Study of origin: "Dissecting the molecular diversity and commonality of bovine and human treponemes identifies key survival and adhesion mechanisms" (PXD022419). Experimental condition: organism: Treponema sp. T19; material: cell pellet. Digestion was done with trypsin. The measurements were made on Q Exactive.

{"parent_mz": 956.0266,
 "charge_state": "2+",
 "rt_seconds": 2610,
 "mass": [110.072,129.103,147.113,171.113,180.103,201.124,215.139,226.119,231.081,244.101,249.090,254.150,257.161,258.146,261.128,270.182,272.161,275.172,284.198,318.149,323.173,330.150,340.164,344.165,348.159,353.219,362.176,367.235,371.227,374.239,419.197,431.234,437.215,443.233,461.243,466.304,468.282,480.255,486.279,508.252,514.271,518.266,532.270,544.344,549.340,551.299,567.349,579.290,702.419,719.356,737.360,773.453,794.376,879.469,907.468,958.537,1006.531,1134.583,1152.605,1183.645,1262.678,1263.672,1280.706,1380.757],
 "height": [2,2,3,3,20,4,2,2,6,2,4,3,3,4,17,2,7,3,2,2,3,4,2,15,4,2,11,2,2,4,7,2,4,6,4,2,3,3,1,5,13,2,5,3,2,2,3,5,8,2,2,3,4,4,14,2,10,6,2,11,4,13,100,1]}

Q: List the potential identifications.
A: LM(+15.99)TVAVPPQNAAGTGIVQK
P(correct): 0.99
Lower-ranked matches: n/a

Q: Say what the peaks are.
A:
- y1-H2O, 129.10
- y1, 147.11
- internal-VA, 171.11
- internal-TV, 201.12
- internal-PQ, 226.12
- internal-M(+15.99)T-H2O, 231.08
- internal-M(+15.99)T, 249.09
- internal-TVA-H2O, 254.15
- y2-H2O, 257.16
- y2-NH3, 258.15
- b2, 261.13
- internal-VAV, 270.18
- internal-TVA, 272.16
- y2, 275.17
- internal-PPQ, 323.17
- internal-M(+15.99)TV-H2O, 330.15
- internal-PQN, 340.16
- b3-H2O, 344.17
- internal-M(+15.99)TV, 348.16
- b3, 362.18
- internal-VAVP, 367.24
- internal-TVAV, 371.23
- y3, 374.24
- internal-M(+15.99)TVA, 419.20
- internal-PPQN, 437.22
- b4-H2O, 443.23
- b4, 461.24
- b5-CH4SO, 468.28
- internal-PPQNA, 508.25
- b5-H2O, 514.27
- y5, 544.34
- b6-CH4SO, 567.35
- internal-PPQNAA, 579.29
- y7, 702.42
- y8, 773.45
- y10, 958.54
- y12, 1183.65
- y13-H2O, 1262.68
- y13-NH3, 1263.67
- y13, 1280.71

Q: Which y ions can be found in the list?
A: y1, y2, y3, y5, y7, y8, y10, y12 and y13.

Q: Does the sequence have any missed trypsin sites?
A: None were missed.

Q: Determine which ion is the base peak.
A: What appears at m/z 1280.706 is y13, namely the last 13 residues (PPQNAAGTGIVQK), charge 1+.

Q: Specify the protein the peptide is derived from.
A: Flagellar filament outer layer protein FlaA (HMPREF9195_00015, A0AA87NS52, Treponema medium), residues 172 to 190.